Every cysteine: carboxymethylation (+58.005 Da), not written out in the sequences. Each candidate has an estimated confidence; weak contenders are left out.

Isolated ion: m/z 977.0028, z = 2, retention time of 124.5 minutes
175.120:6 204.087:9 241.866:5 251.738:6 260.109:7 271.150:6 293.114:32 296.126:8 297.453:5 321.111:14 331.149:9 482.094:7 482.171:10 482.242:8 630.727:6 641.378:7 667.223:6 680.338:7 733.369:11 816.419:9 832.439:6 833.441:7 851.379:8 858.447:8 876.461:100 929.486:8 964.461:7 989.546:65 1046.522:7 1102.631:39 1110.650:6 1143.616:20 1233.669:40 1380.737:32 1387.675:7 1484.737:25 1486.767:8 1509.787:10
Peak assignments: 175.120 -> y1, 680.338 -> y6, 876.461 -> y8, 989.546 -> y9, 1102.631 -> y10, 1233.669 -> y11, 1380.737 -> y12, 1509.787 -> y13, 851.379 -> b7, 964.461 -> b8, 858.447 -> y8-H2O, 260.109 -> int(MQ)
Likeliest peptide: LAMQEFMILPVGAETFR, high, 99%
Elemental formula: C89H141N21O24S2
Theoretical neutral mass: 1951.9900 Da
Precursor mass error: +0.5 ppm
Bond coverage: 8 of 16
Order not fixed by the main ion series: L1-Q4, P10-V11, G12-F16

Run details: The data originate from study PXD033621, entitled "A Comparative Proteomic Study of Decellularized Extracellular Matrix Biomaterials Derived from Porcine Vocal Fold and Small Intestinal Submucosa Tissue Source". The sample originates from Sus scrofa. Conditions of this sample: material: vocal fold; treatment: decellularized. Enzyme used for proteolysis: trypsin. The mass spectrometer used for acquisition was Orbitrap Fusion.